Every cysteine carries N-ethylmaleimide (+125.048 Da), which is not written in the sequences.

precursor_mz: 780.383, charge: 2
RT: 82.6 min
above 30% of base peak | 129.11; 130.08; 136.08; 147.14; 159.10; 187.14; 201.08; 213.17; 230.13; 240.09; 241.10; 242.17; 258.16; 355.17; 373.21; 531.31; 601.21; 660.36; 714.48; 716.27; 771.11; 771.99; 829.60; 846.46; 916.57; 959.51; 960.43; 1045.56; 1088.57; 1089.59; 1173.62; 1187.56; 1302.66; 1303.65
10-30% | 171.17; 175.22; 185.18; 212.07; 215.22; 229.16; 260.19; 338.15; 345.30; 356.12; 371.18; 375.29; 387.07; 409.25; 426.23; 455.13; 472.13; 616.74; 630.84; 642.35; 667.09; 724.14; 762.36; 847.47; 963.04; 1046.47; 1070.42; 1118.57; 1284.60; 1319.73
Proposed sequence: (+42.01)-SQDVELWEGEVVK 0.40
Assigned peaks: y_9 1088.57, y_11 1302.66, y_7 846.46, b_2 258.16, y_1 147.14, y_1-H2O 129.11, b_3-H2O 355.17, b_2-H2O 240.09, b_3 373.21, parent-H2O^2 771.11, y_8 959.51, immonium W 159.10, y_11 13C 1303.65, y_9 13C 1089.59, y_5 531.31, a_2 230.13, y_8 13C 960.43, y_6 660.36, b_6 714.48, b_5 601.21, y_10 1187.56, b_4 472.13, y_6-H2O 642.35, y_7 13C 847.47, y_11-H2O 1284.60, y_3 345.30, y_2-NH3 229.16, b_4-NH3 455.13

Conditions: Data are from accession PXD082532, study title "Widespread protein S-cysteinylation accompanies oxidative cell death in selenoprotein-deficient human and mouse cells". Species listed for the study: Homo sapiens and Mus musculus. Sample conditions: extract: in-gel tryptic digest. Protease for the digest: trypsin. Mass spectrometer: Orbitrap Fusion Lumos. Fragmentation method: HCD. Fragment tolerance: 0.5 m/z.